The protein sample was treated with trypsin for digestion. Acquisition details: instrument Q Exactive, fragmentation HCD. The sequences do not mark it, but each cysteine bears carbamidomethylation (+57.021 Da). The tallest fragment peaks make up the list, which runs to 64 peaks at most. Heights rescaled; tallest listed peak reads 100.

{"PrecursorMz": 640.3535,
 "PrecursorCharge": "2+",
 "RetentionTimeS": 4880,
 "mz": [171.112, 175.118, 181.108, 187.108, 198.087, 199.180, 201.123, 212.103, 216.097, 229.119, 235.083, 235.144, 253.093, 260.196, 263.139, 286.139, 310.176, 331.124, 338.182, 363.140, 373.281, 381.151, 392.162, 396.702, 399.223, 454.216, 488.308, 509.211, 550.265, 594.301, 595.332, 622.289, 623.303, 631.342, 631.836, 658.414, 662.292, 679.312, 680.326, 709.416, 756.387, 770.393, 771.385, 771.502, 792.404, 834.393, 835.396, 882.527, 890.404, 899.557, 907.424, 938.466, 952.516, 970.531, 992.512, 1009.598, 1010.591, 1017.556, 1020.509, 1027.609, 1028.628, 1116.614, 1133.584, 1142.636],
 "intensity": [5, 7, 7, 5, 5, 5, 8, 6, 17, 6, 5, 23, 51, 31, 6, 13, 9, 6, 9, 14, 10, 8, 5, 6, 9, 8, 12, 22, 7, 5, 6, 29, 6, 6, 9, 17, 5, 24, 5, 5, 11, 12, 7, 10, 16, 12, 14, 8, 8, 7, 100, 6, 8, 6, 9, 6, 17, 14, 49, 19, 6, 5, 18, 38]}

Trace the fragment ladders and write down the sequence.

For precursor m/z 640.3535 and charge 2+: neutral mass 1278.692 Da.

From the C-terminus, the y series, with water plus one proton (19.018) as its origin:
y2 260.196: +241.178 = possibly K + L/I (order not shown)
y3 373.281: +113.085 = L/I
y4 488.308: +115.027 = D
y6 658.414: +170.106 = possibly A + V, or G + L/I (order not shown)
y7 771.502: +113.088 = L/I
y8 899.557: +128.055 = Q
y9 1027.609: +128.052 = Q
y10 1142.636: +115.027 = D
MH+ minus the last y ion: 137.06 = H

The b ladder begins at 1.007 (a proton) and is read from the N-terminus:
b2 253.093: +252.086 = possibly D + H (order not shown)
b3 381.151: +128.058 = Q
b4 509.211: +128.060 = Q
b5 622.289: +113.078 = L/I
b6 679.312: +57.023 = G
b7 792.404: +113.092 = L/I
b8 907.424: +115.020 = D
b9 1020.509: +113.085 = L/I
b10 1133.584: +113.075 = L/I
Beyond the last b ion, up to the whole peptide (MH+, less water): 128.11 = K

Calculated mass 1278.693 Da; matched peptide HDQQLGIDIIK. The masses do not tell L from I, so that choice is not read from the ladders.

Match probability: 0.99
What each peak is: y2 = 260.196 | y3 = 373.281 | y4 = 488.308 | y6 = 658.414 | y7 = 771.502 | y8 = 899.557 | y9 = 1027.609 | y10 = 1142.636 | b2 = 253.093 | b3 = 381.151 | b4 = 509.211 | b5 = 622.289 | b6 = 679.312 | b7 = 792.404 | b7++ = 396.702 | b8 = 907.424 | b8++ = 454.216 | b9 = 1020.509 | b10 = 1133.584 | y8-NH3 = 882.527 | y9-H2O = 1009.598 | y9-NH3 = 1010.591 | b2-H2O = 235.083 | b3-H2O = 363.140 | b6-NH3 = 662.292 | b8-NH3 = 890.404 | a5 = 594.301 | a9 = 992.512 | precursor-H2O++ = 631.342 | precursor-NH3++ = 631.836 | internal-LG = 171.112 | internal-ID-CO = 201.123 | internal-ID = 229.119 | internal-GID = 286.139 | internal-LGID = 399.223